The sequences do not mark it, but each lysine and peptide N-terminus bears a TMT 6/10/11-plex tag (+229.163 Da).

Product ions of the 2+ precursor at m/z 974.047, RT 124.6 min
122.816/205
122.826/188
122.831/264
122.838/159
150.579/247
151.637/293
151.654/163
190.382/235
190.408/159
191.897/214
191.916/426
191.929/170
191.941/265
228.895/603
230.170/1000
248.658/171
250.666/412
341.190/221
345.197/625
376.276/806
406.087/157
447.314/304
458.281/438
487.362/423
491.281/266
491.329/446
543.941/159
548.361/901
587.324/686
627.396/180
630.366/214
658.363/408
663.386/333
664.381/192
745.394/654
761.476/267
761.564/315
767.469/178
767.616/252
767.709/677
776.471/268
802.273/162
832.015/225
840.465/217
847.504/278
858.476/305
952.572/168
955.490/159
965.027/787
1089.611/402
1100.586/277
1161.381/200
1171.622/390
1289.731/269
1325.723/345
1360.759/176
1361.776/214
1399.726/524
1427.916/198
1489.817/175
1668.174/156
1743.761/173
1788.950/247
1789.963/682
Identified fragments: 376.276: y1, 447.314: y2, 548.361: y3, 663.386: y4, 776.471: y5, 847.504: y6, 1089.611: y8, 1289.731: y10, 1360.759: y11, 1489.817: y12, 345.197: b1, 458.281: b2, 587.324: b3, 658.363: b4, 745.394: b5, 858.476: b6, 1100.586: b8, 1171.622: b9, 1399.726: b11, 840.465: b6-H2O, 955.490: b7-NH3, 630.366: a4, 965.027: precursor-H2O²⁺, 230.170: tag ion
Likeliest peptide: DIEASLNQAIDTAK
Confidence in the match: firm, 99%
Mods: only the fixed ones; Calculated monoisotopic mass: 1946.0726 Da; Intensity explained: 50%; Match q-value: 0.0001; Neutral mass: 1946.079 Da; Residues the ladder does not order: N7-Q8

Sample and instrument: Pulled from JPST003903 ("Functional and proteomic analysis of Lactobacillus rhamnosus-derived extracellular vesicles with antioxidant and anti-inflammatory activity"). Species of origin: Lacticaseibacillus rhamnosus. Sample details: strain: BS-Pro-8 (KCTC 15876BP); material: bacterial vesicles (extracellular vesicles and cell-derived vesicles, pooled); method: TMT 6-plex, nano-LC C18, Orbitrap Exploris 480; tmt channels: extracellular vesicles and cell-derived vesicles. The digestion used trypsin. Tandem mass spectra were obtained by HCD.